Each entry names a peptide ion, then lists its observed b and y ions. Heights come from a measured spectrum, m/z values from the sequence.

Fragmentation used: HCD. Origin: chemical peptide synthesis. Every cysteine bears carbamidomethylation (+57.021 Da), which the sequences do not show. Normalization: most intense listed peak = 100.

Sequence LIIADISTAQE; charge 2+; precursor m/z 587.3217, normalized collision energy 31
148.060 78 y(1)
227.175 100 b(2)
276.119 43 y(2)
340.259 23 b(3)
347.156 13 y(3)
411.297 11 b(4)
448.204 6 y(4)
526.324 57 b(5)
535.236 17 y(5)
639.408 24 b(6)
726.440 5 b(7)
947.468 4 y(9)

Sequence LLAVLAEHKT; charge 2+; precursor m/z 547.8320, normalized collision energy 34
120.066 2 y(1)
227.175 100 b(2)
248.160 13 y(2)
293.153 1 y(5)²⁺
298.213 62 b(3)
349.695 8 y(6)²⁺
385.219 37 y(3)
397.281 12 b(4)
399.229 6 y(7)²⁺
434.748 14 y(8)²⁺
488.303 1 b(9)²⁺
491.290 9 y(9)²⁺
510.365 1 b(5)
514.262 10 y(4)
581.402 1 b(6)
585.299 30 y(5)
698.383 45 y(6)
710.445 1 b(7)
797.452 24 y(7)
847.504 1 b(8)
868.489 64 y(8)
981.573 7 y(9)

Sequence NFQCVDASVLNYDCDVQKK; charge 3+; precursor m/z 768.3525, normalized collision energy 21
147.113 2 y(1)
262.119 42 b(2)
389.200 3 y(6)²⁺
390.177 28 b(3)
403.266 1 y(3)
502.335 2 y(4)
528.245 1 y(8)²⁺
550.208 9 b(4)
585.266 4 y(9)²⁺
617.362 1 y(5)
641.808 4 y(10)²⁺
649.276 4 b(5)
691.343 2 y(11)²⁺
734.859 7 y(12)²⁺
764.303 1 b(6)
770.377 12 y(13)²⁺
777.392 2 y(6)
827.891 44 y(14)²⁺
835.340 1 b(7)
877.425 37 y(15)²⁺
892.419 3 y(7)
922.372 1 b(8)
957.440 100 y(16)²⁺
1021.470 90 y(17)²⁺
1055.483 2 y(8)
1095.004 1 y(18)²⁺
1169.526 3 y(9)
1282.610 2 y(10)